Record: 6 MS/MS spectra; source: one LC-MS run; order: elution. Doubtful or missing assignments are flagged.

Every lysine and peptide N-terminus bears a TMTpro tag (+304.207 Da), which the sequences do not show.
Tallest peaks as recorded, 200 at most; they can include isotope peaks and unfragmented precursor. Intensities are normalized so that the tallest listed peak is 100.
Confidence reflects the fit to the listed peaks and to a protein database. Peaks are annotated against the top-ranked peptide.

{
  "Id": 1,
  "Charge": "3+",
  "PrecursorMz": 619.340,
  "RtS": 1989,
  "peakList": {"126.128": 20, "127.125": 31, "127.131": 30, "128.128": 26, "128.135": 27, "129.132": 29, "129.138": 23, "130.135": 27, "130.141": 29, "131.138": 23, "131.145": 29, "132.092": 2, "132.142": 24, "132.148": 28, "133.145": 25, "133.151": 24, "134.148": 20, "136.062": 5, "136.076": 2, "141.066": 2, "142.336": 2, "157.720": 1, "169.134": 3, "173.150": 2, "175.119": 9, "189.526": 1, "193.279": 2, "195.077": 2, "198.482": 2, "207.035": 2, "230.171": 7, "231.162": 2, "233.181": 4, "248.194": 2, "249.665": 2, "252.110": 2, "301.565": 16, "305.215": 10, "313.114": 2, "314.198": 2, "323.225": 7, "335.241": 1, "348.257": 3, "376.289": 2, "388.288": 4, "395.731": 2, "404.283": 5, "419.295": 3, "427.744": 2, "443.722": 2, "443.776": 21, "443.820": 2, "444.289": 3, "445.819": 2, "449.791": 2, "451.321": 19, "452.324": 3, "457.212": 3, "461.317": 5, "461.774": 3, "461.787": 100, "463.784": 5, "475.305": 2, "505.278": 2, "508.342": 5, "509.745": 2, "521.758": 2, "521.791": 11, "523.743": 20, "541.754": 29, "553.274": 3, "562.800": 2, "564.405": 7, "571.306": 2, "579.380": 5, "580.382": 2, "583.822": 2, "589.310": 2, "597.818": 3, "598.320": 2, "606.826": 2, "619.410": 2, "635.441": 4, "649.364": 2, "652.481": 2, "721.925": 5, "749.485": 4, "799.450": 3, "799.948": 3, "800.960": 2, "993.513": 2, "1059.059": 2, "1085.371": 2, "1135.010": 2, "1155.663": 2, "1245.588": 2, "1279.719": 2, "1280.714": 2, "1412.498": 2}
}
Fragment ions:
* 451.321 = y1 +K
* 564.405 = y2 +L
* 635.441 = y3 +A
* 749.485 = y4 +N
* 443.776 = y5²⁺ +H
* 461.317 = b1 +R
* 231.162 = b1²⁺
* 649.364 = y10-H3PO4²⁺
* 314.198 = b3-H3PO4²⁺
* 505.278 = b7-H3PO4²⁺
* 597.818 = b9-H3PO4²⁺
* 305.215 = cleaved tag
* 126.128 = reporter
* 127.125 = reporter
* 127.131 = reporter
* 128.128 = reporter
* 128.135 = reporter
* 129.132 = reporter
* 129.138 = reporter
* 130.135 = reporter
* 130.141 = reporter
* 131.138 = reporter
* 131.145 = reporter
* 132.142 = reporter
* 132.148 = reporter
* 133.145 = reporter
* 133.151 = reporter
* 134.148 = reporter
* 452.324 = y1 isotope
* 598.320 = b9-H3PO4²⁺ isotope
Shortlist: {"RPS[Phospho]GTSHNALK": "80%", "RPSGTS[Phospho]HNALK": "10%", "RPSGT[Phospho]SHNALK": "5%"}
Positional isomers that this scan does not fully resolve.

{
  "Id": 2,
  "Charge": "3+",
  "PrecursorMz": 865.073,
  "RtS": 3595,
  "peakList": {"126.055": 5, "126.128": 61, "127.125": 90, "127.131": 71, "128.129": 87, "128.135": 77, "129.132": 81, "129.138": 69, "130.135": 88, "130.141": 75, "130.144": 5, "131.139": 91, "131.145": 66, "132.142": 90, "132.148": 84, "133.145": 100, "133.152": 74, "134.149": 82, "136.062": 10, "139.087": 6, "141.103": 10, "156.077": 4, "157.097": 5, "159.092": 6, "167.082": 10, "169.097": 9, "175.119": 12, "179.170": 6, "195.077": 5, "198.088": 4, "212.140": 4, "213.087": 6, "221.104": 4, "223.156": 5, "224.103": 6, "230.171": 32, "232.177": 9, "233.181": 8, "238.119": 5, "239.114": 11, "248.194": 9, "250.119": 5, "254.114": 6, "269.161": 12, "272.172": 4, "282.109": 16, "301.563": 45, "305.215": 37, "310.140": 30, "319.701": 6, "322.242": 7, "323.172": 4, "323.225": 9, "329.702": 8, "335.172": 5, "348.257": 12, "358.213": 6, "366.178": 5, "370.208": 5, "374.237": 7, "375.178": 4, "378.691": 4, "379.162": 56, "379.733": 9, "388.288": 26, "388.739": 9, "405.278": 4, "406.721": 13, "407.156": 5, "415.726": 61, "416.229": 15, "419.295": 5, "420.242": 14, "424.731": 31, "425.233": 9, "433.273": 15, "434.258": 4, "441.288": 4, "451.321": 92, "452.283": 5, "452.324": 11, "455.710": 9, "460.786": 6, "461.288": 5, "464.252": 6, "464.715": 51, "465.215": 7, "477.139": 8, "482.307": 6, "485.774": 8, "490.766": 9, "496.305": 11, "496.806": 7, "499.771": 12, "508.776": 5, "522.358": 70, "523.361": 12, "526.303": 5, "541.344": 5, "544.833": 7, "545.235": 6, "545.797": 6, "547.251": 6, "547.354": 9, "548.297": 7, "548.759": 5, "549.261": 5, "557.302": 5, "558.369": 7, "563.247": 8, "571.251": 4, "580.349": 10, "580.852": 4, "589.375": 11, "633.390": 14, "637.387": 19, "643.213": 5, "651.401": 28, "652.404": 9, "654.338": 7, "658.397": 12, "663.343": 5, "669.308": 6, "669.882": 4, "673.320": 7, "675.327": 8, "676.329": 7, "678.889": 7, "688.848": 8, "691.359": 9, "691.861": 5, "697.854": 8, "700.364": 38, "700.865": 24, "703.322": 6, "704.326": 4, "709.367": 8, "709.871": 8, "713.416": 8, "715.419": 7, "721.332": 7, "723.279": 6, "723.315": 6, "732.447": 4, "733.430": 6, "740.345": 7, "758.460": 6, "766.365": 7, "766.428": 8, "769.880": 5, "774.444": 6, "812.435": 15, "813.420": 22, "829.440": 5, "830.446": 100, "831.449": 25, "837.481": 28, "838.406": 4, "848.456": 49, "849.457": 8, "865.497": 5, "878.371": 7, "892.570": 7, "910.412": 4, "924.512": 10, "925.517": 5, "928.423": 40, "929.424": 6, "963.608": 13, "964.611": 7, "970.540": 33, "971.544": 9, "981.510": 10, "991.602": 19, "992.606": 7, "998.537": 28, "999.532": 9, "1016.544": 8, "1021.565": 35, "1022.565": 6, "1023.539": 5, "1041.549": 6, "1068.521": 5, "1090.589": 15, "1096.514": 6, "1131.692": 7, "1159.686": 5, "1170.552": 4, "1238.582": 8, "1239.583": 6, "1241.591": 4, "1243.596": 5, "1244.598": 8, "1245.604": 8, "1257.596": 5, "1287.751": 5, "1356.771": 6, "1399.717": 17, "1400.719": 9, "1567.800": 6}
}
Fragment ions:
* 451.321 = y1 +K
* 522.358 = y2 +A
* 651.401 = y3 +E
* 837.481 = y4 +W
* 924.512 = y5 +S
* 1021.565 = y6 +P
* 433.273 = b1 +Q
* 589.375 = b2 +R
* 378.691 = b3²⁺ +S[Phospho]
* 928.423 = b5 +GD
* 464.715 = b5²⁺
* 1096.514 = b7 +PA
* 548.759 = b7²⁺
* 703.322 = b10²⁺ +PPD
* 633.390 = y3-H2O
* 1090.589 = y7-H3PO4
* 1170.552 = y7-H2O
* 545.797 = y7-H3PO4²⁺
* 1399.717 = y10-H3PO4
* 700.364 = y10-H3PO4²⁺
* 740.345 = y10-H2O²⁺
* 1567.800 = y12-H3PO4
* 658.397 = b3-H3PO4
* 329.702 = b3-H3PO4²⁺
* 715.419 = b4-H3PO4
* 358.213 = b4-H3PO4²⁺
* 830.446 = b5-H3PO4
* 910.412 = b5-H2O
* 415.726 = b5-H3PO4²⁺
* 455.710 = b5-H2O²⁺
* 464.252 = b6-H3PO4²⁺
* 998.537 = b7-H3PO4
* 499.771 = b7-H3PO4²⁺
* 548.297 = b8-H3PO4²⁺
* 654.338 = b10-H3PO4²⁺
* 405.278 = a1
* 1068.521 = a7
* 141.103 = internal-PA-CO
* 169.097 = internal-PA
* 213.087 = internal-DP
* 310.140 = internal-PPD
* 477.139 = internal-PPDS[Phospho]
* 571.251 = internal-PSWEA
* 159.092 = imm. W
* 305.215 = cleaved tag
* 126.128 = reporter
* 127.125 = reporter
* 127.131 = reporter
* 128.129 = reporter
* 128.135 = reporter
* 129.132 = reporter
* 129.138 = reporter
* 130.135 = reporter
* 130.141 = reporter
* 130.144 = reporter
* 131.139 = reporter
* 131.145 = reporter
* 132.142 = reporter
* 132.148 = reporter
* 133.145 = reporter
* 133.152 = reporter
* 134.149 = reporter
* 416.229 = b5-H3PO4²⁺ isotope
* 452.324 = y1 isotope
* 465.215 = b5²⁺ isotope
* 523.361 = y2 isotope
* 549.261 = b7²⁺ isotope
* 652.404 = y3 isotope
* 700.865 = y10-H3PO4²⁺ isotope
* 831.449 = b5-H3PO4 isotope
* 925.517 = y5 isotope
* 929.424 = b5 isotope
* 999.532 = b7-H3PO4 isotope
* 1022.565 = y6 isotope
* 1400.719 = y10-H3PO4 isotope
Shortlist: {"QRS[Phospho]GDPAPPDS[Phospho]PSWEAK": "99%"}

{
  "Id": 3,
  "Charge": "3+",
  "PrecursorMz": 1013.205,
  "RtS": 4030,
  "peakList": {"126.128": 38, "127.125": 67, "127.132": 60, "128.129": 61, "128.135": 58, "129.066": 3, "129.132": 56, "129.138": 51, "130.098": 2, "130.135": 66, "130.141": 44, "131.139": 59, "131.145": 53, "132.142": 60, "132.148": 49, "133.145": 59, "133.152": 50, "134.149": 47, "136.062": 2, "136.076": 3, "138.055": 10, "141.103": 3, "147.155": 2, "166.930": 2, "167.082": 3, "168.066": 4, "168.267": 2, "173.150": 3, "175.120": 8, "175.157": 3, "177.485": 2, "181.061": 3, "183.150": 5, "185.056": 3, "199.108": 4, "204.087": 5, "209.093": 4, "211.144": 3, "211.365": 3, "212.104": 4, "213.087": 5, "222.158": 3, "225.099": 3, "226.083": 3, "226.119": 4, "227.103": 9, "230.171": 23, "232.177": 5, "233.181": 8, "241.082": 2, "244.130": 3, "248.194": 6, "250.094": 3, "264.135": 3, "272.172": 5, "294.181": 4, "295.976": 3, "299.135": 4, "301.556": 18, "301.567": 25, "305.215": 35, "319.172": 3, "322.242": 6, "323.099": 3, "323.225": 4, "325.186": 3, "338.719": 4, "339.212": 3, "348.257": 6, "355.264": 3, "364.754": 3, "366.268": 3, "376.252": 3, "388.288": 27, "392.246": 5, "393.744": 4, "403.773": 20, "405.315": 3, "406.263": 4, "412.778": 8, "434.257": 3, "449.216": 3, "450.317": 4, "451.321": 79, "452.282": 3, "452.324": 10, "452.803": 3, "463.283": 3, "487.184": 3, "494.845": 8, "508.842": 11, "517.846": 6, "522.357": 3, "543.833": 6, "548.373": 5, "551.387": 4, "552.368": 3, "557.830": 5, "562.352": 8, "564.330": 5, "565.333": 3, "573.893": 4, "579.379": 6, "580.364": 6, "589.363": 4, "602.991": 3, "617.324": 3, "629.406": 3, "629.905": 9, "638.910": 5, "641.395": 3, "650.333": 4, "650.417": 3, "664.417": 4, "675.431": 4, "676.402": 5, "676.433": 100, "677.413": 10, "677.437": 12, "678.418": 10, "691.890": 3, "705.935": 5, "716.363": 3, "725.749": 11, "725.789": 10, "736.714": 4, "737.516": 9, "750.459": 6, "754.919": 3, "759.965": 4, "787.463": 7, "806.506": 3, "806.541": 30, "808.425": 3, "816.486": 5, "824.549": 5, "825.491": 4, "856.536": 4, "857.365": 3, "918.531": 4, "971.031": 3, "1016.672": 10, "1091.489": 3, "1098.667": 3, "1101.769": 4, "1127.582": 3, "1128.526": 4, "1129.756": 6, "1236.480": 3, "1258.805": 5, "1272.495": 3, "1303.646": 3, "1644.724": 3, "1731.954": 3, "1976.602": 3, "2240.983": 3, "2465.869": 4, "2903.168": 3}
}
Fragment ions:
* 451.321 = y1 +K
* 579.379 = y2 +Q
* 676.433 = y3 +P
* 338.719 = y3²⁺
* 918.531 = y5 +NQ
* 737.516 = b1 +K
* 557.830 = b4²⁺ +S[Phospho]PL
* 562.352 = y2-NH3
* 787.463 = y4-NH3
* 806.541 = b2-H3PO4
* 403.773 = b2-H3PO4²⁺
* 1016.672 = b4-H3PO4
* 508.842 = b4-H3PO4²⁺
* 1129.756 = b5-H3PO4
* 1258.805 = b6-H3PO4
* 629.905 = b6-H3PO4²⁺
* 816.486 = b10-H3PO4²⁺
* 305.215 = cleaved tag
* 126.128 = reporter
* 127.125 = reporter
* 127.132 = reporter
* 128.129 = reporter
* 128.135 = reporter
* 129.132 = reporter
* 129.138 = reporter
* 130.135 = reporter
* 130.141 = reporter
* 131.139 = reporter
* 131.145 = reporter
* 132.142 = reporter
* 132.148 = reporter
* 133.145 = reporter
* 133.152 = reporter
* 134.149 = reporter
* 452.324 = y1 isotope
* 677.437 = y3 isotope
Shortlist: {"KS[Phospho]PLIESTANM[Oxidation]ENNQPQK": "99%"}

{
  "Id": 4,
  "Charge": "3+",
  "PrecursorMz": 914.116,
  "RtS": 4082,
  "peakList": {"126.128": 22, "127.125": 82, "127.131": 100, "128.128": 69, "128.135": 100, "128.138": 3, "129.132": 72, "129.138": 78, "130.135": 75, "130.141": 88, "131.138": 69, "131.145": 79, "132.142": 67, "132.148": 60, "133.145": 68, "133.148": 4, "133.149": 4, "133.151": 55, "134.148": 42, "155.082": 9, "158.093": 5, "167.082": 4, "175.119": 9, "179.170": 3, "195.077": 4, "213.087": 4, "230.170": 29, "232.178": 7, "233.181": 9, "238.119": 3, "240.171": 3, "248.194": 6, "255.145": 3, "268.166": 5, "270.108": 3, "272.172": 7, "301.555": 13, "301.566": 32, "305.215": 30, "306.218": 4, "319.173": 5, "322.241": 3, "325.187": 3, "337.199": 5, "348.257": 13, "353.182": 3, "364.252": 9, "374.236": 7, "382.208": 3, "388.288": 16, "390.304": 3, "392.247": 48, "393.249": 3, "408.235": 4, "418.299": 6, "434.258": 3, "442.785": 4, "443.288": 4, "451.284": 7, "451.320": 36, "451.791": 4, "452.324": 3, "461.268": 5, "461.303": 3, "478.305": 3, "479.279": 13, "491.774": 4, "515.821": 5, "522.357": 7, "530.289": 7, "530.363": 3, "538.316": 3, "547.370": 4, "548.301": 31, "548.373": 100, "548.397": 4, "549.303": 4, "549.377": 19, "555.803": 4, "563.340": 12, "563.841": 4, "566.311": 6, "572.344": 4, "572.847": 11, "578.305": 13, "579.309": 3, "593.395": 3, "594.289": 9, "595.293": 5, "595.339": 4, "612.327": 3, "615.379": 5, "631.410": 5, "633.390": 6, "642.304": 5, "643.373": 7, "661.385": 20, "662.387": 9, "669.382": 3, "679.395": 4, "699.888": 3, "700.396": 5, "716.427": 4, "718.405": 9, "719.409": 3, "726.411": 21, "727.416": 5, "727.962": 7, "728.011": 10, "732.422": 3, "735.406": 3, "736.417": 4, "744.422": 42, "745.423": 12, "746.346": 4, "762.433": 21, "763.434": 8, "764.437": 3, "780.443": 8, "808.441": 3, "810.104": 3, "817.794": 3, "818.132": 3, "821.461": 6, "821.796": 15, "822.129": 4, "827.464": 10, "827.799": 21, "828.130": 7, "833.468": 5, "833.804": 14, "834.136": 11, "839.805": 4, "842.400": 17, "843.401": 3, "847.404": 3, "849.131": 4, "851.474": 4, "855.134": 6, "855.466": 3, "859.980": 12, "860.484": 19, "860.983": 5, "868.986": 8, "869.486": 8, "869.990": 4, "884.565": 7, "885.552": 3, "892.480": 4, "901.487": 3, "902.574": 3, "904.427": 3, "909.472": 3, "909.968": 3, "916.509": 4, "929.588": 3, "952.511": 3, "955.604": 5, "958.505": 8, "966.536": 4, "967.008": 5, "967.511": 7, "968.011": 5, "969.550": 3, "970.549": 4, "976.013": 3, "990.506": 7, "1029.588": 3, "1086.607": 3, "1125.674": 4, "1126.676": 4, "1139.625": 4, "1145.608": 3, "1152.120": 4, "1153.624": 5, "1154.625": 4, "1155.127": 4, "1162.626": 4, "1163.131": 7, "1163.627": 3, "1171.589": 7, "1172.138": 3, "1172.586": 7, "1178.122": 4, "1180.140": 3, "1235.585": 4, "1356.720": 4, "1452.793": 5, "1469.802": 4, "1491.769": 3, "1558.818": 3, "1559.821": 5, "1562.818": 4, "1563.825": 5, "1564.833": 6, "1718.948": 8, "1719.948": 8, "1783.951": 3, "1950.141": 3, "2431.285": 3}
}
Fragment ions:
* 451.320 = y1 +K
* 548.373 = y2 +P
* 491.774 = y5²⁺ +PRT[Phospho]
* 392.247 = b1 +S
* 479.279 = b2 +S
* 566.311 = b3 +S
* 679.395 = b4 +L
* 530.363 = y2-H2O
* 631.410 = y3-H3PO4
* 884.565 = y5-H3PO4
* 442.785 = y5-H3PO4²⁺
* 955.604 = y6-H3PO4
* 478.305 = y6-H3PO4²⁺
* 595.339 = y8-H3PO4²⁺
* 461.268 = b2-H2O
* 548.301 = b3-H2O
* 661.385 = b4-H2O
* 762.433 = b5-H3PO4
* 842.400 = b5-H2O
* 916.509 = b7-H3PO4
* 1029.588 = b8-H3PO4
* 1086.607 = b9-H3PO4
* 364.252 = a1
* 451.284 = a2
* 538.316 = a3
* 268.166 = internal-PGL
* 270.108 = internal-GPD
* 325.187 = internal-PGLG
* 382.208 = internal-PGLGG
* 305.215 = cleaved tag
* 126.128 = reporter
* 127.125 = reporter
* 127.131 = reporter
* 128.128 = reporter
* 128.135 = reporter
* 128.138 = reporter
* 129.132 = reporter
* 129.138 = reporter
* 130.135 = reporter
* 130.141 = reporter
* 131.138 = reporter
* 131.145 = reporter
* 132.142 = reporter
* 132.148 = reporter
* 133.145 = reporter
* 133.148 = reporter
* 133.149 = reporter
* 133.151 = reporter
* 134.148 = reporter
* 306.218 = cleaved tag isotope
* 393.249 = b1 isotope
* 443.288 = y5-H3PO4²⁺ isotope
* 452.324 = y1 isotope
* 549.303 = b3-H2O isotope
* 549.377 = y2 isotope
* 662.387 = b4-H2O isotope
* 763.434 = b5-H3PO4 isotope
* 764.437 = b5-H3PO4 2nd isotope
* 843.401 = b5-H2O isotope
Shortlist: {"SSSLT[Phospho]PGLGGPDSM[Oxidation]APRT[Phospho]PK": "90%"}

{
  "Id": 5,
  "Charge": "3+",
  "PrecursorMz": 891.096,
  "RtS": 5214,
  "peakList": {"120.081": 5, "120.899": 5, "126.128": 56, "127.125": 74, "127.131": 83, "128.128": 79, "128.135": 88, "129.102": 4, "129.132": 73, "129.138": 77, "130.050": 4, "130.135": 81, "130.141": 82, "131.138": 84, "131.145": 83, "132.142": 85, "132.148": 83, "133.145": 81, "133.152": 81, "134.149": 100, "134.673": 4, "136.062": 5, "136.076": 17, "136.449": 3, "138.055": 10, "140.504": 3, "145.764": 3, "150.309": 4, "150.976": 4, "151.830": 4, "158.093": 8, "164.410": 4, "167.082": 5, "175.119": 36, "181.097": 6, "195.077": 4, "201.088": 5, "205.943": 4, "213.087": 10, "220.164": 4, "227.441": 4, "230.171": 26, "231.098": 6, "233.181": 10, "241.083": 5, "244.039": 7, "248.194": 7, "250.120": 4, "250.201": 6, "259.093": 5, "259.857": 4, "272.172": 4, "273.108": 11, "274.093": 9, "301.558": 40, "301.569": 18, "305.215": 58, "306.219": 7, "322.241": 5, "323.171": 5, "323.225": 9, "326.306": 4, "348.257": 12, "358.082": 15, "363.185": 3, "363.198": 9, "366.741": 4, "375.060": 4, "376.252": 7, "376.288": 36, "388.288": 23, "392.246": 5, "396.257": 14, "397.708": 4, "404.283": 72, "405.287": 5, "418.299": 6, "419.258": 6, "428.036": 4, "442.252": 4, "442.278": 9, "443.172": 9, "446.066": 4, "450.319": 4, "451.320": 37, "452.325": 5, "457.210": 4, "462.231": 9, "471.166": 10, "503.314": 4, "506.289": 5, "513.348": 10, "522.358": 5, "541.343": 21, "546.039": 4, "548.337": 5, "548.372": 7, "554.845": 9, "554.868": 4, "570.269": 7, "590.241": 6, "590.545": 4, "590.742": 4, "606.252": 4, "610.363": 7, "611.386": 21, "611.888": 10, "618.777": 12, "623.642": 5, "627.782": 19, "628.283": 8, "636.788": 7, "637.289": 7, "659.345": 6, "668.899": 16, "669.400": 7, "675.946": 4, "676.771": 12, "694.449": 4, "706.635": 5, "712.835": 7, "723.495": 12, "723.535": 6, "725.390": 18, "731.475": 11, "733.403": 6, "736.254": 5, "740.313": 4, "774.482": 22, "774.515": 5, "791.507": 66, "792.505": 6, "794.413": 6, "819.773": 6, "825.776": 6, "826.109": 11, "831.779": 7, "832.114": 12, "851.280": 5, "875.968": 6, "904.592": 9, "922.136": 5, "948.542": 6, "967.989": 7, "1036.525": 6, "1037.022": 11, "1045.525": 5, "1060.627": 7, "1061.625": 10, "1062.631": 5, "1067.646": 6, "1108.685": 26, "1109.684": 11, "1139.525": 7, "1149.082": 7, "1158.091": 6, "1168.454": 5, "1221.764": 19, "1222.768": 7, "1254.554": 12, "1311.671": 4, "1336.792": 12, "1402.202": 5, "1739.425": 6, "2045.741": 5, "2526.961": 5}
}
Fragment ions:
* 175.119 = y1 +R
* 694.449 = y3 +SK
* 791.507 = y4 +P
* 396.257 = y4²⁺
* 904.592 = y5 +I
* 1108.685 = y7 +GF
* 554.845 = y7²⁺
* 1221.764 = y8 +I
* 611.386 = y8²⁺
* 1336.792 = y9 +D
* 668.899 = y9²⁺
* 404.283 = b1 +V
* 541.343 = b2 +H
* 158.093 = y1-NH3
* 774.482 = y4-NH3
* 875.968 = y13-H3PO4²⁺
* 610.363 = b3-H3PO4
* 725.390 = b4-H3PO4
* 363.198 = b4-H3PO4²⁺
* 676.771 = b9-H3PO4²⁺
* 376.288 = a1
* 513.348 = a2
* 120.081 = imm. F
* 305.215 = cleaved tag
* 126.128 = reporter
* 127.125 = reporter
* 127.131 = reporter
* 128.128 = reporter
* 128.135 = reporter
* 129.132 = reporter
* 129.138 = reporter
* 130.135 = reporter
* 130.141 = reporter
* 131.138 = reporter
* 131.145 = reporter
* 132.142 = reporter
* 132.148 = reporter
* 133.145 = reporter
* 133.152 = reporter
* 134.149 = reporter
* 306.219 = cleaved tag isotope
* 405.287 = b1 isotope
* 611.888 = y8²⁺ isotope
* 669.400 = y9²⁺ isotope
* 792.505 = y4 isotope
* 1109.684 = y7 isotope
* 1222.768 = y8 isotope
Shortlist: {"VHS[Phospho]DS[Phospho]ETDDIGFIPSKR": "65%", "VHS[Phospho]DSET[Phospho]DDIGFIPSKR": "35%"}
Positional isomers that this scan does not fully resolve.

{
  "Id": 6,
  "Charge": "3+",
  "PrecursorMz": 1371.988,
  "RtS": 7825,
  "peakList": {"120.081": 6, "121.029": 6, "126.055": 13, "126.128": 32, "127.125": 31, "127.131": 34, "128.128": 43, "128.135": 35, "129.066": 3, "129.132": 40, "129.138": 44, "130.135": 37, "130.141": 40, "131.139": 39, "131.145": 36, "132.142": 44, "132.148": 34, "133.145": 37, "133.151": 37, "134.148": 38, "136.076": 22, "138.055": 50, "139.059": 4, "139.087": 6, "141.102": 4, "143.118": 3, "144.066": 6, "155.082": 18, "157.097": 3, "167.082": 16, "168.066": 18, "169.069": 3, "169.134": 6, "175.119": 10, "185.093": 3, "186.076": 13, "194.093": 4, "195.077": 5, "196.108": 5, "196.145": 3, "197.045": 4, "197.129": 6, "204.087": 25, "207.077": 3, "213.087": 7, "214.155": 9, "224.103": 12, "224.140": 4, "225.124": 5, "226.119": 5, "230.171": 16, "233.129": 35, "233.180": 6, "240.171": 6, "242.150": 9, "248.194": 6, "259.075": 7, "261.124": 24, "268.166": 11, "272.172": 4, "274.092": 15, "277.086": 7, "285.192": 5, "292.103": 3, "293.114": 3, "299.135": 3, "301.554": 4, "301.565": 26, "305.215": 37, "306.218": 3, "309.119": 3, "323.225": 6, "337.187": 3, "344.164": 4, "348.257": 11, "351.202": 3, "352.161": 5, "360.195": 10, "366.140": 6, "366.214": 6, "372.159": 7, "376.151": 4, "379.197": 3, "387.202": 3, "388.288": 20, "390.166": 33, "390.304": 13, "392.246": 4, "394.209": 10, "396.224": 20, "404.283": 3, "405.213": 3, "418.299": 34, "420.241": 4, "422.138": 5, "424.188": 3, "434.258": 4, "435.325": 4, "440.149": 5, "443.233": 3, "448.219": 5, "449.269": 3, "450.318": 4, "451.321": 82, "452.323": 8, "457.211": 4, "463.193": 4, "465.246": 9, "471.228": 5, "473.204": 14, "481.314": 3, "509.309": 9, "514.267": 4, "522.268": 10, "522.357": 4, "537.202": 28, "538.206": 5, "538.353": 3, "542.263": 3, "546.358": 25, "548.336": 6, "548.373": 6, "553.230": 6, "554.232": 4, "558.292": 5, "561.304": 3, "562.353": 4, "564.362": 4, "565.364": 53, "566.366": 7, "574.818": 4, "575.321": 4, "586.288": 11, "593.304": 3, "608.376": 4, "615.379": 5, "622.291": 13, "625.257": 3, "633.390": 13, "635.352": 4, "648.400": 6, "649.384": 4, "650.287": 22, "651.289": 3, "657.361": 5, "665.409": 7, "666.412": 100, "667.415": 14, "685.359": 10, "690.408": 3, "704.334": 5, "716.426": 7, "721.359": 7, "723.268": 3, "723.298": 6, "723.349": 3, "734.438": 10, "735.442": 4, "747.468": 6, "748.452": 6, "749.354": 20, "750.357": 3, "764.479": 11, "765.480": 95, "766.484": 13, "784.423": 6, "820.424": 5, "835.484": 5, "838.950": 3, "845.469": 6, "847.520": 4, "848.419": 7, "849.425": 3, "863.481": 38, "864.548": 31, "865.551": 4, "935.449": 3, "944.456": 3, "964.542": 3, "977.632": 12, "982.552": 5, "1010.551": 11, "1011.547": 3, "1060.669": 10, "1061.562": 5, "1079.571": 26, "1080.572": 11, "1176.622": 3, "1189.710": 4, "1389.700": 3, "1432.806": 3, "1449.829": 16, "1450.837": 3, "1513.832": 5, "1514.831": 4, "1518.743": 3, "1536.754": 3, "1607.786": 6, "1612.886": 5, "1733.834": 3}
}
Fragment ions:
* 451.321 = y1 +K
* 565.364 = y2 +N
* 666.412 = y3 +T
* 765.480 = y4 +V
* 864.548 = y5 +V
* 977.632 = y6 +L
* 1513.832 = y10
* 838.950 = y11²⁺ +Y
* 418.299 = b1 +L
* 546.358 = b2 +Q
* 633.390 = b3 +S
* 734.438 = b4 +T
* 863.481 = b5 +E
* 1010.551 = b6 +F
* 548.336 = y2-NH3
* 648.400 = y3-H2O
* 649.384 = y3-NH3
* 747.468 = y4-H2O
* 748.452 = y4-NH3
* 847.520 = y5-NH3
* 1060.669 = y7-CH4SO
* 1189.710 = y8-CH4SO
* 1449.829 = y10-CH4SO
* 1612.886 = y11-CH4SO
* 615.379 = b3-H2O
* 716.426 = b4-H2O
* 845.469 = b5-H2O
* 1079.571 = b7-H3PO4
* 1536.754 = b12-H3PO4
* 1607.786 = b13-H3PO4
* 390.304 = a1
* 835.484 = a5
* 982.552 = a6
* 129.066 = internal-AG
* 155.082 = internal-PG
* 157.097 = internal-PS-CO
* 167.082 = internal-PS-H2O
* 185.093 = internal-PS
* 214.155 = internal-LQ-CO
* 233.129 = internal-YP-CO
* 242.150 = internal-LQ
* 259.075 = internal-EM[Oxidation]-H2O
* 261.124 = internal-YP
* 268.166 = internal-PGL
* 277.086 = internal-EM[Oxidation]
* 293.114 = internal-YE
* 360.195 = internal-M[Oxidation]LV
* 372.159 = internal-PYE-H2O
* 390.166 = internal-PYE
* 396.224 = internal-PGLQ
* 405.213 = internal-QIY
* 422.138 = internal-YEM[Oxidation]-H2O
* 424.188 = internal-YPY
* 440.149 = internal-YEM[Oxidation]
* 509.309 = internal-PGLQI
* 537.202 = internal-PYEM[Oxidation]
* 553.230 = internal-YPYE
* 650.287 = internal-PYEM[Oxidation]L
* 749.354 = internal-PYEM[Oxidation]LV
* 120.081 = imm. F
* 136.076 = imm. Y
* 305.215 = cleaved tag
* 126.128 = reporter
* 127.125 = reporter
* 127.131 = reporter
* 128.128 = reporter
* 128.135 = reporter
* 129.132 = reporter
* 129.138 = reporter
* 130.135 = reporter
* 130.141 = reporter
* 131.139 = reporter
* 131.145 = reporter
* 132.142 = reporter
* 132.148 = reporter
* 133.145 = reporter
* 133.151 = reporter
* 134.148 = reporter
* 306.218 = cleaved tag isotope
* 452.323 = y1 isotope
* 538.206 = internal-PYEM[Oxidation] isotope
* 554.232 = internal-YPYE isotope
* 566.366 = y2 isotope
* 651.289 = internal-PYEM[Oxidation]L isotope
* 667.415 = y3 isotope
* 735.442 = b4 isotope
* 750.357 = internal-PYEM[Oxidation]LV isotope
* 766.484 = y4 isotope
* 865.551 = y5 isotope
* 1011.547 = b6 isotope
* 1080.572 = b7-H3PO4 isotope
* 1450.837 = y10-CH4SO isotope
* 1514.831 = y10 isotope
Shortlist: {"LQSTEFS[Phospho]PSGSEAGS[Phospho]PGLQIYPYEM[Oxidation]LVVTNK": "65%", "LQSTEFS[Phospho]PSGSEAGSPGLQIY[Phospho]PYEM[Oxidation]LVVTNK": "5%", "LQSTEFS[Phospho]PSGS[Phospho]EAGSPGLQIYPYEM[Oxidation]LVVTNK": "5%"}
Positional isomers that this scan does not fully resolve.

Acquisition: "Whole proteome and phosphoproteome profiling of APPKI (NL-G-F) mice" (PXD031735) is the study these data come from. Derived from Mus musculus. Recorded for this sample: material: brain. Protein cleavage by trypsin. Precursors were fragmented using HCD; instrument: Q Exactive HF.